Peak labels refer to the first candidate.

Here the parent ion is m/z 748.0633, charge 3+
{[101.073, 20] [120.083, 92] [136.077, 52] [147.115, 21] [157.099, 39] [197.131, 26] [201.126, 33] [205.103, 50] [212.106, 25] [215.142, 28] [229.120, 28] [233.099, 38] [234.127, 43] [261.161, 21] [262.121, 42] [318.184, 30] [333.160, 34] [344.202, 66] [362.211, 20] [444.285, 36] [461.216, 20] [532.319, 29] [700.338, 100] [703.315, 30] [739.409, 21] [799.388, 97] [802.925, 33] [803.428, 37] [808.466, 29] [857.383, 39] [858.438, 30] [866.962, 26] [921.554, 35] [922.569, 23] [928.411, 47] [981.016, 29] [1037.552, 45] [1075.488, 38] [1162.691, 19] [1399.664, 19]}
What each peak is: 857.383: y(8), 928.411: y(9), 1075.488: y(10), 1399.664: y(13), 700.338: y(13) 2+, 799.388: y(15) 2+, 215.142: b(2), 362.211: b(3), 532.319: b(5), 197.131: b(2)-H2O, 344.202: b(3)-H2O, 212.106: internal-PN, 261.161: internal-FL, 318.184: internal-FLG, 120.083: F immonium
Top hit: ITFLGLPTPNLFAGGENMHGR
Posterior probability: 90%
PTMs: none
Theoretical neutral mass: 2241.1365 Da
Bonds covered: 8 of 20
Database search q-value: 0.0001
Measured neutral mass: 2241.168 Da
Order not fixed by the main ion series: I1-T2, L4-G5, P7-T8, P9-L11, G14-R21
Probable second peptide in the scan: NFAQILTFGTLAAK (2+, m/z 747.93): 147.115: y(1), 262.121: b(2), 333.160: b(3), 461.216: b(4), 808.466: y(8), 921.554: y(9), 1162.691: y(11)

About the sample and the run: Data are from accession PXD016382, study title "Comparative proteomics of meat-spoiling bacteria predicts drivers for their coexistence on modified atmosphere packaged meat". Digestion: trypsin. Instrument: Q Exactive HF-X; fragmentation: HCD.